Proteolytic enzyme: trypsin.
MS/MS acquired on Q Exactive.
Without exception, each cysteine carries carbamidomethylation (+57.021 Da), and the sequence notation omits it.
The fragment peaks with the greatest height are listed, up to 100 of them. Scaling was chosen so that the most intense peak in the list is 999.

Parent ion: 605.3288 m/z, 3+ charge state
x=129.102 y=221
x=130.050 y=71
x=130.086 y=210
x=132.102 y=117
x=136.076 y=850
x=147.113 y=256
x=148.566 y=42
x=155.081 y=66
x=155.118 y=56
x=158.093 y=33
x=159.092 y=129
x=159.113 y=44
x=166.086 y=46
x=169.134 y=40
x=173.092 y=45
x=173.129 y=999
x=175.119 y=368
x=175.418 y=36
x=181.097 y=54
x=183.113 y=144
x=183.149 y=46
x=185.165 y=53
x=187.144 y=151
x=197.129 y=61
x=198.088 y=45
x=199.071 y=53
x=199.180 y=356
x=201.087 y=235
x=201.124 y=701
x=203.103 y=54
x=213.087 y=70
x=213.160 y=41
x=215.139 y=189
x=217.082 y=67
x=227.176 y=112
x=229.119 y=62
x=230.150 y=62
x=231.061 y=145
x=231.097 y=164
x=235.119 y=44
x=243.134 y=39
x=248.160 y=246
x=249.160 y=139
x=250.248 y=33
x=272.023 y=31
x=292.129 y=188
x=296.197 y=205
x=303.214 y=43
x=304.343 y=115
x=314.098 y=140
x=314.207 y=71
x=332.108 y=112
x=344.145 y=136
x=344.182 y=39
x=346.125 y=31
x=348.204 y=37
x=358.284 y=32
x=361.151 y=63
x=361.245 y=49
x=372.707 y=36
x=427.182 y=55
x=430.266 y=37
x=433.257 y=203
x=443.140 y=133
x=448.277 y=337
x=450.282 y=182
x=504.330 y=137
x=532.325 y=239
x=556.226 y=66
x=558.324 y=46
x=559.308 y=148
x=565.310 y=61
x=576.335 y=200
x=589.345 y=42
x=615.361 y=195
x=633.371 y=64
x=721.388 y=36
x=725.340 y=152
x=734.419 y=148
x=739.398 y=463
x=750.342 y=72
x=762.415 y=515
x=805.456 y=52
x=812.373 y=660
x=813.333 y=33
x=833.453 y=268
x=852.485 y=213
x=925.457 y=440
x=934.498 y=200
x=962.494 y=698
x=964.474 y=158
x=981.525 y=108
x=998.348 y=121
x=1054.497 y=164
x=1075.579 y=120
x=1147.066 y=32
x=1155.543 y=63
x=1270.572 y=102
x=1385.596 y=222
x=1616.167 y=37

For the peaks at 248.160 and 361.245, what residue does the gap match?
Gap of 113.085 observed, consistent with residue mass 113.084 for leucine or isoleucine (L/I).

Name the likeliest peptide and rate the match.
RLYVTEAELYQSLTK - 99%

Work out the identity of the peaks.
147.113	y1
248.160	y2
361.245	y3
448.277	y4
576.335	y5
739.398	y6
852.485	y7
981.525	y8
433.257	b3
532.325	b4
633.371	b5
762.415	b6
833.453	b7
962.494	b8
1075.579	b9
129.102	y1-H2O
130.086	y1-NH3
230.150	y2-H2O
430.266	y4-H2O
558.324	y5-H2O
559.308	y5-NH3
721.388	y6-H2O
615.361	b5-H2O
372.707	b6-H2O++
504.330	a4
734.419	a6
805.456	a7
934.498	a8
136.076	immonium Y
Likely co-fragmented peptide: ISLLDDTELSCDFKR (3+, m/z 604.63): y1 175.119, b2 201.124, y2 303.214, b3 314.207, y3 450.282, y4 565.310, y5 725.340, y6 812.373, y7 925.457, y8 1054.497, y9 1155.543, y10 1270.572, y11 1385.596